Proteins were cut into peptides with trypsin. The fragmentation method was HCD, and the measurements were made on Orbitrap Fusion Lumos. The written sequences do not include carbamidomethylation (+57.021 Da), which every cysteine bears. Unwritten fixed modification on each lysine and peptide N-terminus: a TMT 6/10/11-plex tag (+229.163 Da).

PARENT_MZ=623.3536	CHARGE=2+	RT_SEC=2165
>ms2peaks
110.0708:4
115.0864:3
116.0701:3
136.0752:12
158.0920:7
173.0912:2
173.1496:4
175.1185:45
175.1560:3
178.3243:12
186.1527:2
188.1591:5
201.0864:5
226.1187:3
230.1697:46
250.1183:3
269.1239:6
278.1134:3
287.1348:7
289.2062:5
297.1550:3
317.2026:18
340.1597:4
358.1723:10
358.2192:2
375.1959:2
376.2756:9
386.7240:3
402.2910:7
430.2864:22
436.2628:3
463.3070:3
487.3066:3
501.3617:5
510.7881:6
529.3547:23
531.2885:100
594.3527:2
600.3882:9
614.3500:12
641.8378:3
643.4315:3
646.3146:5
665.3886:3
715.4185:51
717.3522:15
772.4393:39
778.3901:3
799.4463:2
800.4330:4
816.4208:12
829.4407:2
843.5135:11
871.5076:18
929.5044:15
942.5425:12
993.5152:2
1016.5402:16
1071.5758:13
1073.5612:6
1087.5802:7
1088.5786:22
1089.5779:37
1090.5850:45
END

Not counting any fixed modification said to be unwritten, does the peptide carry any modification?
No, there is none to report.

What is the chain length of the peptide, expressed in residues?
Number of residues: 10.

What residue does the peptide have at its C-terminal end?
R (arginine).

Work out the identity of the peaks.
175.1185: y1 +R
375.1959: y3 +AE
531.2885: y5 +GV
646.3146: y6 +D
717.3522: y7 +A
816.4208: y8 +V
929.5044: y9 +L
317.2026: b1 +S
430.2864: b2 +L
529.3547: b3 +V
600.3882: b4 +A
715.4185: b5 +D
772.4393: b6 +G
871.5076: b7 +V
942.5425: b8 +A
158.0920: y1-NH3
287.1348: y2-NH3
358.1723: y3-NH3
289.2062: a1
402.2910: a2
501.3617: a3
843.5135: a7
614.3500: p-H2O^2
173.0912: internal-AE-CO
201.0864: internal-AE
230.1697: tag ion

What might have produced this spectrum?
SLVADGVAER
Estimated probability: 0.99

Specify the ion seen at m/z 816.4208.
Identity of m/z 816.4208: y8 - the last 8 residues (VADGVAER), charge 1+.